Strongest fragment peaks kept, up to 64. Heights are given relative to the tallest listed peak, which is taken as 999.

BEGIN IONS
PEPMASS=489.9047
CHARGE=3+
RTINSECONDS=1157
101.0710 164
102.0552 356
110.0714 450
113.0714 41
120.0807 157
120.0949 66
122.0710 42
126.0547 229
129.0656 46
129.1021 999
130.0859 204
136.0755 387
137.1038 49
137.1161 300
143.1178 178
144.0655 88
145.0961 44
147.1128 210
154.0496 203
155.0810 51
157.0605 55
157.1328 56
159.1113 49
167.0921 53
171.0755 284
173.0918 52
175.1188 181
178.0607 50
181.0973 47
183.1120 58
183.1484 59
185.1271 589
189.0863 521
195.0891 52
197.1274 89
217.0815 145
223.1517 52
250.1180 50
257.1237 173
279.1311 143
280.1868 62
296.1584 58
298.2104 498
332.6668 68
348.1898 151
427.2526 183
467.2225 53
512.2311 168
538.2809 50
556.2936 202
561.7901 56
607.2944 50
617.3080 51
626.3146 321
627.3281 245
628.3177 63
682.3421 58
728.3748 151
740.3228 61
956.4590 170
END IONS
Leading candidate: SEER(+10.01)PMTAEELR(+10.01), probability 99%
Error: -1.1 ppm | Matched intensity: 39% | Backbone bonds with an ion: 9 of 11 | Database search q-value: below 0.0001 | Taxon: Homo sapiens | Neutral mass: 1466.692 Da
Fragment assignments:
102.0552: immonium E
185.1271: y1
189.0863: a2
217.0815: b2
298.2104: y2
427.2526: y3
512.2311: b4
538.2809: y4-H2O
556.2936: y4
561.7901: y9^2
617.3080: y10-H2O^2
626.3146: y10^2
627.3281: y5
728.3748: y6
740.3228: b6
956.4590: y8

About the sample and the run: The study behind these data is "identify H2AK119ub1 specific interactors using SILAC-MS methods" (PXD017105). Sample: Homo sapiens. The study seeks nuclear proteins that bind specifically to nucleosomes carrying H2A lysine 119 monoubiquitination. Immobilised unmodified H2A or H2AK119ub1 mononucleosomes were incubated with SILAC light or heavy 293T nuclear extracts, and the pull-downs were combined and analysed in forward and label-swapped reverse experiments, each in duplicate. The sample: strain: HEK293T; material: nuclear extract pull-down; extract: mononucleosome pull-down, in-gel digest; bait: H2AK119ub1 mononucleosome and unmodified H2A mononucleosome mixed. Digest: trypsin. Acquisition details: instrument Q Exactive, fragmentation HCD.